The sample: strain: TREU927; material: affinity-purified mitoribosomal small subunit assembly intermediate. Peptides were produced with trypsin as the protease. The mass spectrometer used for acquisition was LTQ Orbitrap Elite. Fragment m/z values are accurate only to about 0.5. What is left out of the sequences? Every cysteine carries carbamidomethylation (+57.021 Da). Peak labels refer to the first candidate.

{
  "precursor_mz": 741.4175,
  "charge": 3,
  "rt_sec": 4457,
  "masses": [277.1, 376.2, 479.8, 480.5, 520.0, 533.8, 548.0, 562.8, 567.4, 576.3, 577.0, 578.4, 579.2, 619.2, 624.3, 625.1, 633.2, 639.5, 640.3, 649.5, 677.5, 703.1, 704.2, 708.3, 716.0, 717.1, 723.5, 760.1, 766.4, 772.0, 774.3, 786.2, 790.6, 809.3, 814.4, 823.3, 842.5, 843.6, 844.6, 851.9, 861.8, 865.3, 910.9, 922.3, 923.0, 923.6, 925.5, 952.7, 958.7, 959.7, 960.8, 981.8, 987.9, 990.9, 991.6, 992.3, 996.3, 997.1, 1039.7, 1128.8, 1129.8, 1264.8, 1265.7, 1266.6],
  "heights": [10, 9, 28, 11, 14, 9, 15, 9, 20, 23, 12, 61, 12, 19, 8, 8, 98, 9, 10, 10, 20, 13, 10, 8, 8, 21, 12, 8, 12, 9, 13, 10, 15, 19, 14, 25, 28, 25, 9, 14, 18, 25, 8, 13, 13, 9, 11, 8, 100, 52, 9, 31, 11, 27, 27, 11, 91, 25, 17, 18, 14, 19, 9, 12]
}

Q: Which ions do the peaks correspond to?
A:
  578.4 y5
  677.5 y6 +V
  790.6 y7 +L
  958.7 y9 +PA
  1128.8 y11 +GL
  809.3 y15^2+
  922.3 y17^2+ +LI
  548.0 b9^2+
  576.3 b10^2+ +G
  1264.8 b11 +L
  633.2 b11^2+
  717.1 b13^2+ +PA
  823.3 b15^2+ +LV
  851.9 b16^2+ +G
  981.8 b18^2+ +FI
  567.4 b10-18^2+
  579.2 y5 isotope
  959.7 y9 isotope
  1129.8 y11 isotope
  1265.7 b11 isotope

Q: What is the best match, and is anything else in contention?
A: EHLLICSQIGLPALVGFINK - almost certain

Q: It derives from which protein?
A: Elongation factor TU, putative (Tb10.389.0070, Q388R1), residues 130 to 149.

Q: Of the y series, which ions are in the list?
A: y5, y6, y7, y9, y11, y15 and y17.

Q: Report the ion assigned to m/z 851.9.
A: The annotation at m/z 851.9 is b16^2+, which stands for the first 16 residues (EHLLICSQIGLPALVG), charge 2+.

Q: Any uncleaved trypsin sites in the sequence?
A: No missed cleavages.